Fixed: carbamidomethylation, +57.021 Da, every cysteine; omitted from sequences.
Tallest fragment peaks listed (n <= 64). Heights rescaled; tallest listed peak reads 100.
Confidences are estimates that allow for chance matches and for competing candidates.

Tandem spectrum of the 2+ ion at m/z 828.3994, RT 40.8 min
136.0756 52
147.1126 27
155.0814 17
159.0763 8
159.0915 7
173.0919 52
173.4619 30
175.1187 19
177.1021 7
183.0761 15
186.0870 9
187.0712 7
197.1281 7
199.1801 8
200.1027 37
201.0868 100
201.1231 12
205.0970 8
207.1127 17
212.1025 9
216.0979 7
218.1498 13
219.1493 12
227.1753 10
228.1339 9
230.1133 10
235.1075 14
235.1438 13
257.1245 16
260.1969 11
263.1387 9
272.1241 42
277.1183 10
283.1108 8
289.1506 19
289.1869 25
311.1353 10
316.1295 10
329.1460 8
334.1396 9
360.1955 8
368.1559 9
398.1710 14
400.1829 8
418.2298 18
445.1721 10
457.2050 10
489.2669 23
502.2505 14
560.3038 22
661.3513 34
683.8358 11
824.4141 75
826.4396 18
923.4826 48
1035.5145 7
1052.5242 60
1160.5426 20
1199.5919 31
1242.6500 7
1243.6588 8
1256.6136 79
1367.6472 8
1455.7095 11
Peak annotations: 147.1126: y1 +K | 218.1498: y2 +A | 289.1869: y3 +A | 418.2298: y4 +E | 489.2669: y5 +A | 560.3038: y6 +A | 661.3513: y7 +T | 824.4141: y8 +Y | 923.4826: y9 +V | 1052.5242: y10 +Q[Deamidated] | 1199.5919: y11 +F | 1256.6136: y12 +G | 1455.7095: y14 +AQ | 201.0868: b2 +AE | 272.1241: b3 +A | 400.1829: b4 +Q | 457.2050: b5 +G | 201.1231: y2-NH3 | 1367.6472: y13-NH3 | 683.8358: y13-H2O²⁺ | 183.0761: b2-H2O | 173.0919: a2 | 177.1021: internal GF-CO | 186.0870: internal QG | 200.1027: internal AQ | 205.0970: internal GF | 235.1438: internal VY-CO | 257.1245: internal AQG | 263.1387: internal VY | 277.1183: internal FQ[Deamidated] | 311.1353: internal EAQ-H2O | 329.1460: internal EAQ | 334.1396: internal GFQ[Deamidated] | 136.0756: immonium Y
Suggested sequence: AEAQGFQ[Deamidated]VYTAAEAAK, very high
Modified residues: deamidation on Q7 | Molecular formula: C73H110N18O26 | Monoisotopic mass: 1654.7839 Da | Backbone bonds with an ion: 14 of 15 | Observed mass: 1654.784 Da

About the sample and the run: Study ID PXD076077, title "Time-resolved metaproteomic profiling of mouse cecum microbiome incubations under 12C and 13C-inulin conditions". Proteins were proteolysed with trypsin. Instrument and fragmentation method: Orbitrap Fusion, HCD.